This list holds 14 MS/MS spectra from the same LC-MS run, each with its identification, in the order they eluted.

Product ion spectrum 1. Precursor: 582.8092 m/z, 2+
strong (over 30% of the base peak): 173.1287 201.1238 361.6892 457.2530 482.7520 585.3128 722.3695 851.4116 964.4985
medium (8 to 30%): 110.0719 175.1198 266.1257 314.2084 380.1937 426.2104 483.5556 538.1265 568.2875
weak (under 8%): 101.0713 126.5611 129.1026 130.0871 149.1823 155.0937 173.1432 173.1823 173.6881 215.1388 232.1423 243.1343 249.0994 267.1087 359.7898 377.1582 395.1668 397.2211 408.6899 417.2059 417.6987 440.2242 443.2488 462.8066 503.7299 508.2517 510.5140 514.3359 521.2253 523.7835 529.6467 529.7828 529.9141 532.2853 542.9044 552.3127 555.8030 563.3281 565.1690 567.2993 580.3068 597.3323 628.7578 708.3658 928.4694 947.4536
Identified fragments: 175.1198 = y1+, 457.2530 = y4+, 585.3128 = y5+, 722.3695 = y6+, 361.6892 = y6++, 851.4116 = y7+, 426.2104 = y7++, 964.4985 = y8+, 482.7520 = y8++, 532.2853 = y9++, 201.1238 = b2+, 314.2084 = b3+, 443.2488 = b4+, 580.3068 = b5+, 708.3658 = b6+, 440.2242 = y4-NH3+, 568.2875 = y5-NH3+, 417.2059 = y7-H2O++, 417.6987 = y7-NH3++, 173.1287 = a2+, 552.3127 = a5+, 215.1388 = int LE-CO, 243.1343 = int LE, 249.0994 = int EH-H2O, 266.1257 = int HQ, 267.1087 = int EH, 377.1582 = int EHQ-H2O, 380.1937 = int LEH, 395.1668 = int EHQ, 508.2517 = int LEHQ, 101.0713 = imm. Q, 110.0719 = imm. H
Match: TVLEHQPGQR
Chance of being right: 0.99
Molecular formula: C49H81N17O16

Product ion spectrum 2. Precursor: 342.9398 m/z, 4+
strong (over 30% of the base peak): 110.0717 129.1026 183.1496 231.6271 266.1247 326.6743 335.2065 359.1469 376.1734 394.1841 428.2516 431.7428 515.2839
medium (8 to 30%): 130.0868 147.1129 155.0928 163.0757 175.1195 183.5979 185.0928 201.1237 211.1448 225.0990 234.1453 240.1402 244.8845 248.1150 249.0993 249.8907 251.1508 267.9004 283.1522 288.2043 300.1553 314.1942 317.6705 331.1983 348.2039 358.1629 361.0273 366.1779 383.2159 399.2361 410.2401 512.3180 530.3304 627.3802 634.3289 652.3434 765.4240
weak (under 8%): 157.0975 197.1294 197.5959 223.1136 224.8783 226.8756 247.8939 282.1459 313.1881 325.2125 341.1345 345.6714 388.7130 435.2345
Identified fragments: 147.1129 = y1+, 234.1453 = y2+, 331.1983 = y3+, 428.2516 = y4+, 515.2839 = y5+, 652.3434 = y6+, 326.6743 = y6++, 765.4240 = y7+, 383.2159 = y7++, 431.7428 = y8++, 266.1247 = b2+, 394.1841 = b3+, 197.5959 = b3++, 129.1026 = y1-H2O+, 130.0868 = y1-NH3+, 313.1881 = y3-H2O+, 157.0975 = y3-H2O++, 410.2401 = y4-H2O+, 634.3289 = y6-H2O+, 317.6705 = y6-H2O++, 248.1150 = b2-H2O+, 249.0993 = b2-NH3+, 376.1734 = b3-H2O+, 183.1496 = int IP-CO, 185.0928 = int SP, 211.1448 = int IP, 225.0990 = int HS, 251.1508 = int LH, 282.1459 = int SPP, 348.2039 = int PLH, 435.2345 = int PLHS, 110.0717 = imm. H
Match: HQQIPLHSPPSK
Chance of being right: 0.99
Molecular formula: C61H97N19O17

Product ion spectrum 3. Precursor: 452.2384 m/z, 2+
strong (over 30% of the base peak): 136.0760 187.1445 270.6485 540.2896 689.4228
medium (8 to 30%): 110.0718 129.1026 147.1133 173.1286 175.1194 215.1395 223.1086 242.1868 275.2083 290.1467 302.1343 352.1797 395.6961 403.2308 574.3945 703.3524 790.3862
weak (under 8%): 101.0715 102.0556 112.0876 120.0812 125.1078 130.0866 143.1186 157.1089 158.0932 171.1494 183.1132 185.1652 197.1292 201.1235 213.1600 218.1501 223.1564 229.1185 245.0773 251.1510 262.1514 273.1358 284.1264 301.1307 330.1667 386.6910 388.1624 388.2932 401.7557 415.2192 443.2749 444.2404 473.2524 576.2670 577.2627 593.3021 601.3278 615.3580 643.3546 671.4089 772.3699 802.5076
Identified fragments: 175.1194 = y1+, 290.1467 = y2+, 403.2308 = y3+, 540.2896 = y4+, 270.6485 = y4++, 703.3524 = y5+, 352.1797 = y5++, 790.3862 = y6+, 395.6961 = y6++, 201.1235 = b2+, 157.1089 = y1-H2O+, 158.0932 = y1-NH3+, 772.3699 = y6-H2O+, 386.6910 = y6-H2O++, 183.1132 = b2-H2O+, 173.1286 = a2+, 223.1564 = int HI-CO, 229.1185 = int ID, 251.1510 = int HI, 273.1358 = int YH-CO, 301.1307 = int YH, 388.1624 = int SYH, 110.0718 = imm. H, 112.0876 = imm. R-NH3, 136.0760 = imm. Y
Match: LSYHIDR
Chance of being right: 0.99
Molecular formula: C40H62N12O12
Looks chimeric with: TLDSVLKK (2+, m/z 452.28): 147.1133 = y1+, 215.1395 = b2+, 275.2083 = y2+, 330.1667 = b3+, 388.2932 = y3+, 574.3945 = y5+, 689.4228 = y6+, 802.5076 = y7+

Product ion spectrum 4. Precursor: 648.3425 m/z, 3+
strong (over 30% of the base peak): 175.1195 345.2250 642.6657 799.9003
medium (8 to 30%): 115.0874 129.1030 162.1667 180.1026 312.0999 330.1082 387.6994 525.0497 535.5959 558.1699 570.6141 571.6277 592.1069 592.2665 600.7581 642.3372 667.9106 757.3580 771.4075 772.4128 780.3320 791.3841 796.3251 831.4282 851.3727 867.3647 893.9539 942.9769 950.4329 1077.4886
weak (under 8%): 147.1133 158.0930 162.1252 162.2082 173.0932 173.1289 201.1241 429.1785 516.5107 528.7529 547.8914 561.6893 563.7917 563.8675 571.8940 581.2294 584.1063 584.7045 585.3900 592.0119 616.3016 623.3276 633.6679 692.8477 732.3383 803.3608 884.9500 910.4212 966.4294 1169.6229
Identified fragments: 175.1195 = y1+, 345.2250 = y3+, 831.4282 = y8+, 893.9539 = y17++, 387.6994 = b7++, 1169.6229 = b11+, 692.8477 = b13++, 799.9003 = b15++, 884.9500 = b17++, 158.0930 = y1-NH3+, 757.3580 = b7-NH3+, 791.3841 = b15-NH3++, 642.3372 = parent-H2O+++, 642.6657 = parent-NH3+++
Match: RGSSTERPQLGSQVDLGR
Chance of being right: 0.90
Molecular formula: C78H135N29O29

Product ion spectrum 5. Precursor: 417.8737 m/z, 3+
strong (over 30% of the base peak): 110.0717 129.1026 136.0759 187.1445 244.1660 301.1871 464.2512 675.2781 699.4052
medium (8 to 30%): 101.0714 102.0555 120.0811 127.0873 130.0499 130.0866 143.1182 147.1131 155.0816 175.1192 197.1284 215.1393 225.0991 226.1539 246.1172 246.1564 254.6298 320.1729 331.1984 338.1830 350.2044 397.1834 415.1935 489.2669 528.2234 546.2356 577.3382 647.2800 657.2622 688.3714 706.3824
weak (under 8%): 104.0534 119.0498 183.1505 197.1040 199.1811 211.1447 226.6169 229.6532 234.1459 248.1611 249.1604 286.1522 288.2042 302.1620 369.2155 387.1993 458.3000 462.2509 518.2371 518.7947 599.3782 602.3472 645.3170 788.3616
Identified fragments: 147.1131 = y1+, 244.1660 = y2+, 301.1871 = y3+, 464.2512 = y4+, 577.3382 = y5+, 706.3824 = y6+, 286.1522 = b2+, 415.1935 = b3+, 546.2356 = b4+, 675.2781 = b5+, 788.3616 = b6+, 129.1026 = y1-H2O+, 130.0866 = y1-NH3+, 226.1539 = y2-H2O+, 688.3714 = y6-H2O+, 397.1834 = b3-H2O+, 528.2234 = b4-H2O+, 657.2622 = b5-H2O+, 102.0555 = a1+, 387.1993 = a3+, 518.2371 = a4+, 647.2800 = a5+, 127.0873 = int GP-CO, 155.0816 = int GP, 104.0534 = imm. M, 136.0759 = imm. Y
Match: EREMELYGPK
Chance of being right: 0.99
Molecular formula: C54H86N14O18S

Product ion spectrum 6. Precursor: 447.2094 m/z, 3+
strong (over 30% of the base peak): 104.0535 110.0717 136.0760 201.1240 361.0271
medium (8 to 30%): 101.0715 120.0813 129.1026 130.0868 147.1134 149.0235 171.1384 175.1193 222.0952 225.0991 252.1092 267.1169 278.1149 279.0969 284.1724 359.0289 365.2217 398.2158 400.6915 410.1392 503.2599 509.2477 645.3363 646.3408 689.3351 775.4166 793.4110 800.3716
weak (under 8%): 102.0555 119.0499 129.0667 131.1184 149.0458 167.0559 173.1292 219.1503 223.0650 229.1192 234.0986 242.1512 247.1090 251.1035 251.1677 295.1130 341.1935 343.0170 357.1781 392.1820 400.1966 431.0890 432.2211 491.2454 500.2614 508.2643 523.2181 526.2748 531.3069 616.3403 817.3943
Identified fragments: 147.1134 = y1+, 284.1724 = y2+, 341.1935 = y3+, 398.2158 = y4+, 526.2748 = y5+, 689.3351 = y6+, 817.3943 = y7+, 295.1130 = b2+, 410.1392 = b3+, 523.2181 = b4+, 129.1026 = y1-H2O+, 130.0868 = y1-NH3+, 509.2477 = y5-NH3+, 800.3716 = y7-NH3+, 400.6915 = y7-NH3++, 267.1169 = a2+, 201.1240 = int DL-CO, 229.1192 = int DL, 242.1512 = int LQ, 251.1035 = int YD-CO, 252.1092 = int GGH, 279.0969 = int YD, 357.1781 = int DLQ, 392.1820 = int YDL, 101.0715 = imm. Q, 104.0535 = imm. M, 110.0717 = imm. H, 136.0760 = imm. Y
Match: MYDLQYQGGHK
Chance of being right: 0.99
Molecular formula: C59H86N16O18S

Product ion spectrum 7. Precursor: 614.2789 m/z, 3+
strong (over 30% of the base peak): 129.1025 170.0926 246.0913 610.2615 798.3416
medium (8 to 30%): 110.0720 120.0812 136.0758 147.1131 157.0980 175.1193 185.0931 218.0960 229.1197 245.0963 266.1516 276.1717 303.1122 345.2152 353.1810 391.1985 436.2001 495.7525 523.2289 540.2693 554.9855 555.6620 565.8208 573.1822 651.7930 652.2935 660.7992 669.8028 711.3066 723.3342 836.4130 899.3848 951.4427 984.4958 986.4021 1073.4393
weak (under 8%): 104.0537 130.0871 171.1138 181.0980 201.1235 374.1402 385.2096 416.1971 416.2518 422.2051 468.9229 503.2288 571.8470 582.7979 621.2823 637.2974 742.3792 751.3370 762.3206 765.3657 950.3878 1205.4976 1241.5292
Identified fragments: 175.1193 = y1+, 436.2001 = y3+, 523.2289 = y4+, 610.2615 = y5+, 711.3066 = y6+, 798.3416 = y7+, 899.3848 = y8+, 1241.5292 = y12+, 621.2823 = y12++, 669.8028 = y13++, 246.0913 = b2+, 303.1122 = b3+, 416.1971 = b4+, 503.2288 = b5+, 660.7992 = y13-H2O++, 751.3370 = b8-NH3+, 218.0960 = a2+, 266.1516 = int PPA, 353.1810 = int SPPA, 104.0537 = imm. M
Match: NMGLSPPASSTSTSSTC(cam)R
Chance of being right: 0.99
Molecular formula: C71H121N23O30S2

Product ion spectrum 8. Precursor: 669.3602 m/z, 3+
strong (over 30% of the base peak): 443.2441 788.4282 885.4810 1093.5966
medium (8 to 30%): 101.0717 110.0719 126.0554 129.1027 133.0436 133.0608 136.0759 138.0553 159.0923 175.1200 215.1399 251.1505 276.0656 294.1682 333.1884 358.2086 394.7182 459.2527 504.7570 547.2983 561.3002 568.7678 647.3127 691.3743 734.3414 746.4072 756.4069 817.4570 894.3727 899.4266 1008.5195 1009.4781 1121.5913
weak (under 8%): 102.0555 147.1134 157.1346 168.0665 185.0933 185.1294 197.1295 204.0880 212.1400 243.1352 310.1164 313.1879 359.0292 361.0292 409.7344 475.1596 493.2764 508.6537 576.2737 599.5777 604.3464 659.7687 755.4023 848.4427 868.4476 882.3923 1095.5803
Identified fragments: 175.1200 = y1+, 604.3464 = y6+, 691.3743 = y7+, 788.4282 = y8+, 394.7182 = y8++, 885.4810 = y9+, 443.2441 = y9++, 294.1682 = b2+, 504.7570 = b9++, 1121.5913 = b10+, 561.3002 = b10++, 868.4476 = y9-NH3+, 848.4427 = y17-NH3++, 1093.5966 = a10+, 185.0933 = int PS, 110.0719 = imm. H, 133.0436 = imm. C(cam)
Match: HRPLLSSC(cam)GLPPSTASAVR
Chance of being right: 0.90
Molecular formula: C85H144N28O26S

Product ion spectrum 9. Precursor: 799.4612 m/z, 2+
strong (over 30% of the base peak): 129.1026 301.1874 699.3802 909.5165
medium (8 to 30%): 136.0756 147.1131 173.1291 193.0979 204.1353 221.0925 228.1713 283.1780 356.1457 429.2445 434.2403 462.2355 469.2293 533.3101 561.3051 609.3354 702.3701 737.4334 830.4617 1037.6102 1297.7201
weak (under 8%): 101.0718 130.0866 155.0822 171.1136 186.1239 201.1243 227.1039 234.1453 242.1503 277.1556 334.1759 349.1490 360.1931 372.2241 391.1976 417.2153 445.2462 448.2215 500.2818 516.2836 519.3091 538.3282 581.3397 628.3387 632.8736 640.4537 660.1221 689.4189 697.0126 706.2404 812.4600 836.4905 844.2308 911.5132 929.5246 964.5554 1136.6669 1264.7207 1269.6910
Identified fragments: 147.1131 = y1+, 204.1353 = y2+, 301.1874 = y3+, 372.2241 = y4+, 429.2445 = y5+, 500.2818 = y6+, 628.3387 = y8+, 699.3802 = y9+, 812.4600 = y10+, 909.5165 = y11+, 1037.6102 = y12+, 519.3091 = y12++, 1136.6669 = y13+, 632.8736 = y15++, 689.4189 = y16++, 221.0925 = b2+, 334.1759 = b3+, 391.1976 = b4+, 462.2355 = b5+, 561.3051 = b6+, 1297.7201 = b15+, 129.1026 = y1-H2O+, 130.0866 = y1-NH3+, 186.1239 = y2-H2O+, 283.1780 = y3-H2O+, 193.0979 = a2+, 434.2403 = a5+, 533.3101 = a6+, 155.0822 = int PG, 171.1136 = int LG, 228.1713 = int VK, 242.1503 = int LGA, 277.1556 = int YL, 136.0756 = imm. Y
Match: GYLGAVKPLAGAAGAPGK
Chance of being right: 0.99
Molecular formula: C73H120N20O20

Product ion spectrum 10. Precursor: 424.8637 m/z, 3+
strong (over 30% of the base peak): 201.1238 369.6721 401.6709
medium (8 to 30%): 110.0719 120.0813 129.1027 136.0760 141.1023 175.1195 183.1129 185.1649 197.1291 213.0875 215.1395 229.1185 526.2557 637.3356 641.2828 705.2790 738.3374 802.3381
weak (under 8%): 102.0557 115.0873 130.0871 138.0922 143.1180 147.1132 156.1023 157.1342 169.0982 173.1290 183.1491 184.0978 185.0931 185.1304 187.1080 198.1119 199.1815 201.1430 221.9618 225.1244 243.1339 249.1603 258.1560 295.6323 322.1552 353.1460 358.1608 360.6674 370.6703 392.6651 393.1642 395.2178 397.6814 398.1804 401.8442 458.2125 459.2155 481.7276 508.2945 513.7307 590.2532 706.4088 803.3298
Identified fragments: 175.1195 = y1+, 322.1552 = y2+, 459.2155 = y3+, 590.2532 = y4+, 295.6323 = y4++, 705.2790 = y5+, 353.1460 = y5++, 802.3381 = y6+, 401.6709 = y6++, 458.2125 = y7++, 229.1185 = b2+, 358.1608 = b3+, 258.1560 = y2-CH4SO+, 395.2178 = y3-CH4SO+, 526.2557 = y4-CH4SO+, 641.2828 = y5-CH4SO+, 738.3374 = y6-CH4SO+, 369.6721 = y6-CH4SO++, 392.6651 = y6-H2O++, 393.1642 = y6-NH3++, 513.7307 = y8-H2O++, 201.1238 = a2+, 185.0931 = int PD-CO, 213.0875 = int PD, 215.1395 = int LE-CO, 225.1244 = int LE-H2O, 243.1339 = int LE, 102.0557 = imm. E, 110.0719 = imm. H
Match: DLELPDMHM(ox)R
Chance of being right: 0.99
Molecular formula: C52H85N15O18S2

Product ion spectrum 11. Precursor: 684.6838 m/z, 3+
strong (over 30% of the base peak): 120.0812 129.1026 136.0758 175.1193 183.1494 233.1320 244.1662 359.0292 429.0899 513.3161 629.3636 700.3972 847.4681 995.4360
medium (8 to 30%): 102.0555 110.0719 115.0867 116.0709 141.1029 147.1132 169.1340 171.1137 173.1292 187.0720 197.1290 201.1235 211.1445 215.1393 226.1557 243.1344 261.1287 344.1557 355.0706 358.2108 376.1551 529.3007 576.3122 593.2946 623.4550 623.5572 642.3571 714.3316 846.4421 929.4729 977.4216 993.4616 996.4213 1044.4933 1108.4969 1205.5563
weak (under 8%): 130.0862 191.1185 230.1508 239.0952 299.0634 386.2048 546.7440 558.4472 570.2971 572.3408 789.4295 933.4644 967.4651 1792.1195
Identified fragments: 147.1132 = y1+, 244.1662 = y2+, 572.3408 = y6+, 629.3636 = y7+, 700.3972 = y8+, 847.4681 = y9+, 529.3007 = y11++, 230.1508 = b2+, 593.2946 = b5+, 995.4360 = b9+, 546.7440 = b10++, 129.1026 = y1-H2O+, 130.0862 = y1-NH3+, 226.1557 = y2-H2O+, 977.4216 = b9-H2O+, 358.2108 = int PLF, 102.0555 = imm. E, 120.0812 = imm. F, 136.0758 = imm. Y
Match: TKEYASEGEPLFAGGSAIPK
Chance of being right: 0.99
Molecular formula: C92H142N22O31

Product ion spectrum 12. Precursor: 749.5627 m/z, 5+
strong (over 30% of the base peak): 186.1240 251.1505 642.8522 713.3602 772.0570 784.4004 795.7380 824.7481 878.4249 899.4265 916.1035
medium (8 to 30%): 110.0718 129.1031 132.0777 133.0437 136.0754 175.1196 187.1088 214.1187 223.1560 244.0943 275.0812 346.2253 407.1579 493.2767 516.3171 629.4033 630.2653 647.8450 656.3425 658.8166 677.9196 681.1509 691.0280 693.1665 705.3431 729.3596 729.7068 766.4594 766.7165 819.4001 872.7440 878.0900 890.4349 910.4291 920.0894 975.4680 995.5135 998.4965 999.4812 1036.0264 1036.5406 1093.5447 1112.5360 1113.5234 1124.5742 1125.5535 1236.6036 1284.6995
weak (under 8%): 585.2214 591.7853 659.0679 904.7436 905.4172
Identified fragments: 175.1196 = y1+, 516.3171 = y4+, 629.4033 = y5+, 766.4594 = y6+, 995.5135 = y8+, 1124.5742 = y9+, 647.8450 = y11++, 705.3431 = y12++, 1036.0264 = y18++, 691.0280 = y18+++, 1093.5447 = y19++, 729.3596 = y19+++, 772.0570 = y20+++, 795.7380 = y21+++, 1236.6036 = y22++, 824.7481 = y22+++, 878.0900 = y23+++, 916.1035 = y24+++, 251.1505 = b2+, 493.2767 = b4+, 656.3425 = b5+, 713.3602 = b6+, 784.4004 = b7+, 899.4265 = b8+, 998.4965 = b9+, 1112.5360 = b10+, 346.2253 = b3-H2O+, 223.1560 = a2+, 186.1240 = int VN-CO, 214.1187 = int VN, 244.0943 = int QD, 275.0812 = int NC(cam), 407.1579 = int YGAD, 110.0718 = imm. H, 133.0437 = imm. C(cam), 136.0754 = imm. Y, 878.4249 = y23+++ isotope
Match: HLLEYGADVNC(cam)SAQDGTRPLHDAVENDHLEIVR
Chance of being right: 0.99
Molecular formula: C158H247N49O55S

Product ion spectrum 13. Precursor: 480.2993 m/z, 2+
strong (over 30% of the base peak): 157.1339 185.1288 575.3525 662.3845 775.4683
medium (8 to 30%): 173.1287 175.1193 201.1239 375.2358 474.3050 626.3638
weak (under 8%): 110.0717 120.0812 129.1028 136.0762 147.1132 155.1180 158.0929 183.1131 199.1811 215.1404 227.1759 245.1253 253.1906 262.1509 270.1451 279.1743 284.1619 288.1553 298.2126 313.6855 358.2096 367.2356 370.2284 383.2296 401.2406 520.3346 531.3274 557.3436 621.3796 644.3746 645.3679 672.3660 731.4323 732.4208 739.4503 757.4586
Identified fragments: 175.1193 = y1+, 262.1509 = y2+, 375.2358 = y3+, 474.3050 = y4+, 575.3525 = y5+, 662.3845 = y6+, 775.4683 = y7+, 185.1288 = b2+, 298.2126 = b3+, 158.0929 = y1-NH3+, 245.1253 = y2-NH3+, 358.2096 = y3-NH3+, 557.3436 = y5-H2O+, 279.1743 = y5-H2O++, 644.3746 = y6-H2O+, 757.4586 = y7-H2O+, 367.2356 = b4-H2O+, 157.1339 = a2+, 173.1287 = int LS-CO, 183.1131 = int LS-H2O, 199.1811 = int LL-CO, 201.1239 = int LS, 227.1759 = int LL, 270.1451 = int STV-H2O, 288.1553 = int STV, 401.2406 = int LSTV
Match: ALLSTVLSR
Chance of being right: 0.99
Molecular formula: C42H78N12O13

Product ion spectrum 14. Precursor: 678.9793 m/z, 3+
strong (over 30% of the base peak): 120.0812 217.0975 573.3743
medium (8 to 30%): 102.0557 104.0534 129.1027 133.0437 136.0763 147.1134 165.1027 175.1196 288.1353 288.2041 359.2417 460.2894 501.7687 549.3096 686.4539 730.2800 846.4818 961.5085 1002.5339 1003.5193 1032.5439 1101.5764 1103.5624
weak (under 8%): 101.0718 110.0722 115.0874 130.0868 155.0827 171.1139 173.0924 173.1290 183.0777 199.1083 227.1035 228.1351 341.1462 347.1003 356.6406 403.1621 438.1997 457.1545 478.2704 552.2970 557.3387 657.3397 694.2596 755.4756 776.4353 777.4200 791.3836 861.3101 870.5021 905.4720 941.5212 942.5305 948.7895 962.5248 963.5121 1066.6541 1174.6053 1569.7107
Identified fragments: 147.1134 = y1+, 478.2704 = y4+, 549.3096 = y5+, 776.4353 = y7+, 905.4720 = y8+, 1002.5339 = y9+, 501.7687 = y9++, 1103.5624 = y10+, 552.2970 = y10++, 1174.6053 = y11+, 730.2800 = b8+, 861.3101 = b9+, 129.1027 = y1-H2O+, 130.0868 = y1-NH3+, 183.0777 = b2-H2O+, 457.1545 = b5-H2O+, 102.0557 = a1+, 173.0924 = a2+, 341.1462 = int PEN, 104.0534 = imm. M, 133.0437 = imm. C(cam)
Match: EAC(cam)GGPSAMATPENLASLMK
Chance of being right: 0.90
Molecular formula: C83H139N23O30S3

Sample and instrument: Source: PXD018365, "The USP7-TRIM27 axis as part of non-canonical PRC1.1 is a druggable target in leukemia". The origin of the sample is Homo sapiens. Recorded for this sample: strain: K562; genotype: expressing GFP-RING1B; treatment: vehicle (DMSO); extract: GFP-Trap pull-down. Digestion protease: trypsin. Fragmentation by HCD; spectra measured on Q Exactive.